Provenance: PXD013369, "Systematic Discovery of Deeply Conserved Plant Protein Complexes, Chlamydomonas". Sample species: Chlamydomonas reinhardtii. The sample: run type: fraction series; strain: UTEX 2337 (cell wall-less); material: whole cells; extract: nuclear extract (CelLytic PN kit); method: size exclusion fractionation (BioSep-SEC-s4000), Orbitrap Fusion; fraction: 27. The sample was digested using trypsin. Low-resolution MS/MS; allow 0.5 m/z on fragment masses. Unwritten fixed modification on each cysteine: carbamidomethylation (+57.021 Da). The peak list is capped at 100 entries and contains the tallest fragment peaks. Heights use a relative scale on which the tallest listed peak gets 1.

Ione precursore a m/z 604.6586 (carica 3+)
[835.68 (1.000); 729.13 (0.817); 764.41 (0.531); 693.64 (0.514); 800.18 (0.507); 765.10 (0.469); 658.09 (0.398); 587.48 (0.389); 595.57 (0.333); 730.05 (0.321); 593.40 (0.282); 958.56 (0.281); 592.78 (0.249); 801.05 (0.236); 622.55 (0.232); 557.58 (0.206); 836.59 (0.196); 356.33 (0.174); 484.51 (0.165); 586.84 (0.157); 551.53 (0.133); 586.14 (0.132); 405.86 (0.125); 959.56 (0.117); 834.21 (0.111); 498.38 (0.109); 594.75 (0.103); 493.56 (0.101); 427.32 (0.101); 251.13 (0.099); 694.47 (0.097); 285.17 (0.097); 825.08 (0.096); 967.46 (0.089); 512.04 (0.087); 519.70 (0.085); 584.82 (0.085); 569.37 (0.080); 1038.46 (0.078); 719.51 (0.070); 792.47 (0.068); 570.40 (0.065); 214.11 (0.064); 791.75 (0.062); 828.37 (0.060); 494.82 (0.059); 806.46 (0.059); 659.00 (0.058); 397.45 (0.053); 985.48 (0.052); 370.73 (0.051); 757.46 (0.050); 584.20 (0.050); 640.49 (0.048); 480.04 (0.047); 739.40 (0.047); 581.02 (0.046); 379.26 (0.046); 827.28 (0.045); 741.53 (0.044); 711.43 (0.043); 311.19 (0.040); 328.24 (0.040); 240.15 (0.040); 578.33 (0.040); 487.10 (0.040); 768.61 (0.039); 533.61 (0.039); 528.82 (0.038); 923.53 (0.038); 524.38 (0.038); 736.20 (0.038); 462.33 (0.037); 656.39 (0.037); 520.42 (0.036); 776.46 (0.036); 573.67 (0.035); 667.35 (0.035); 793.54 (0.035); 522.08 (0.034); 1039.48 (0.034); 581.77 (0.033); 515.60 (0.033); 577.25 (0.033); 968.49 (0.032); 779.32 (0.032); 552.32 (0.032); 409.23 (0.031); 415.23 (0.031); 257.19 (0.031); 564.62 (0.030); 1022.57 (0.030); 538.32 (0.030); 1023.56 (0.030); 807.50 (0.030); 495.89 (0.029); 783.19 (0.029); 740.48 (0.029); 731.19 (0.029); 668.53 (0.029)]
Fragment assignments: y11++ = 551.53 | y12++ = 586.84 | y13++ = 622.55 | y14++ = 658.09 | y15++ = 693.64 | y16++ = 729.13 | y17++ = 764.41 | y18++ = 800.18 | y19++ = 835.68 | y19+++ = 557.58 | b3+ = 214.11 | b4+ = 285.17 | b7+ = 498.38 | b8+ = 569.37 | b9+ = 640.49 | b10+ = 711.43 | b10++ or b5+ = 356.33 | b6+ or b12++ = 427.32
Best hit: AAAAAAAAAAAAQAEVAADKK
Confidence in the match: confident, 99%
Modifications: none
Calculated monoisotopic mass: 1810.9537 Da
Mass error: +0.1 ppm
Share of listed intensity explained: 44%
Bonds covered: 9 of 20
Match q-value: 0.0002
Protein match: Uncharacterized protein (CHLRE_07g323450v5, A0A2K3DJ67)
Protein positions: 403-423
Residues the ladder does not order: A11-K21